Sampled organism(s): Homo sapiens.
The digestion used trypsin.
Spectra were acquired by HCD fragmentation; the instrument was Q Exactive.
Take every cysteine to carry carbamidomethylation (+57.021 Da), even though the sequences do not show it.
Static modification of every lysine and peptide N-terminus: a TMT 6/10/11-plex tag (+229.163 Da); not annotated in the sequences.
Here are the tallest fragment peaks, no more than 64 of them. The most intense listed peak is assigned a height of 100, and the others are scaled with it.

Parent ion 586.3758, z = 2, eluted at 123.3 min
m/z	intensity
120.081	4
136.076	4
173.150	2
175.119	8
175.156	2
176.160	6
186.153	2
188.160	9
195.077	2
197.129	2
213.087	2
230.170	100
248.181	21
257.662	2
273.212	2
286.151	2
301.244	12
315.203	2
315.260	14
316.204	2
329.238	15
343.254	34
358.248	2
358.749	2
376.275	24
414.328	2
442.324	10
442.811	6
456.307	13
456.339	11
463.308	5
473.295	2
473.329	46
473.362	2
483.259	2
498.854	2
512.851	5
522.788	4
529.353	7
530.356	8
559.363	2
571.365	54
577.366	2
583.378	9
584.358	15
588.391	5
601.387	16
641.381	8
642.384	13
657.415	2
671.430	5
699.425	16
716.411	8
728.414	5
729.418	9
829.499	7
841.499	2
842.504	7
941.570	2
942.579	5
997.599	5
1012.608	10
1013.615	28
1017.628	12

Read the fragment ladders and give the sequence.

With m/z 586.3758 and charge 2+, the precursor has a neutral mass of 1170.737 Da.

y series, C-terminal residue first, counted from water plus a proton (19.018):
y1 376.275: +357.257 = K(+229.16)
y2 473.329: +97.054 = P
y3 530.356: +57.027 = G
y4 601.387: +71.031 = A
y5 716.411: +115.024 = D
y6 829.499: +113.088 = L/I
From the end of the y ladder to the whole peptide (MH+): 342.25 = L/I with the terminal +229.16

Here is the b series, read from the N-terminus and starting from a proton (1.007):
b1 343.254: +342.247 = L/I with the terminal +229.16
b2 456.339: +113.085 = L/I
b3 571.365: +115.026 = D
b ion 699.425: +128.060 = possibly Q, or A + G
Subtract the last b ion from the whole peptide (MH+, less water): 454.31 = possibly K(+229.16) + P

Peptide match IIDAGPK; calc. mass 1170.738 Da. Caveat: nothing in these steps tells L from I.

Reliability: 99%
What each peak is:
| m/z | ion |
|---|---|
| 376.275 | y1 |
| 473.329 | y2 |
| 530.356 | y3 |
| 601.387 | y4 |
| 716.411 | y5 |
| 829.499 | y6 |
| 343.254 | b1 |
| 456.339 | b2 |
| 571.365 | b3 |
| 699.425 | b5 |
| 583.378 | y4-18 |
| 584.358 | y4-17 |
| 315.260 | a1 |
| 671.430 | a5 |
| 577.366 | parent-18^2 |
| 230.170 | intact tag |